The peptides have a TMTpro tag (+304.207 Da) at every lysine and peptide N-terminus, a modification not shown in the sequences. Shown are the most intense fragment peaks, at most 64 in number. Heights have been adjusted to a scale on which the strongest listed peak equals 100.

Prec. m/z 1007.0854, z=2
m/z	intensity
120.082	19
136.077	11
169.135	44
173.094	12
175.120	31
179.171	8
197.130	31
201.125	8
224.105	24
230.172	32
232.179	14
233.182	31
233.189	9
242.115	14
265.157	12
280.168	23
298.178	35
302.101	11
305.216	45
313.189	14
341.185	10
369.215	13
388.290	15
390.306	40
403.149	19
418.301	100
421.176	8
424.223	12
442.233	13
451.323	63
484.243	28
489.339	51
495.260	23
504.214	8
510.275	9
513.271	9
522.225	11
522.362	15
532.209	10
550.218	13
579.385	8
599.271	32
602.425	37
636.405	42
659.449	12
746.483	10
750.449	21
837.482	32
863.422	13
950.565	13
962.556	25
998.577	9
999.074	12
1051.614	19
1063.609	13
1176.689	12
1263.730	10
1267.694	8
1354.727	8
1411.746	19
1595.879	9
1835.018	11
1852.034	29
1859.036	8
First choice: LALGSTDTLSNGQK (high)
Modifications: only the fixed ones
Precursor mass error: +8.1 ppm
Organism: Mus musculus
Measured neutral mass: 2012.156 Da
Labelled peaks: 201.125 = int LS, 305.216 = whole tag, 390.306 = a(1), 418.301 = b(1), 451.323 = y(1), 489.339 = b(2), 579.385 = y(2), 602.425 = b(3), 636.405 = y(3), 659.449 = b(4), 746.483 = b(5), 750.449 = y(4), 837.482 = y(5), 950.565 = y(6), 962.556 = b(7), 998.577 = prec-NH3++, 999.074 = prec-NH3++ iso1, 1051.614 = y(7), 1063.609 = b(8), 1176.689 = b(9), 1263.730 = b(10), 1267.694 = y(9), 1354.727 = y(10), 1411.746 = y(11), 1595.879 = y(13)

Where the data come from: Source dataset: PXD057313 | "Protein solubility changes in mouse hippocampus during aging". Taxon: Mus musculus. Sample details: run type: fraction series; material: hippocampus; fraction: 8. enzyme=trypsin. Tandem mass spectra were obtained on Orbitrap Exploris 480 by means of HCD fragmentation.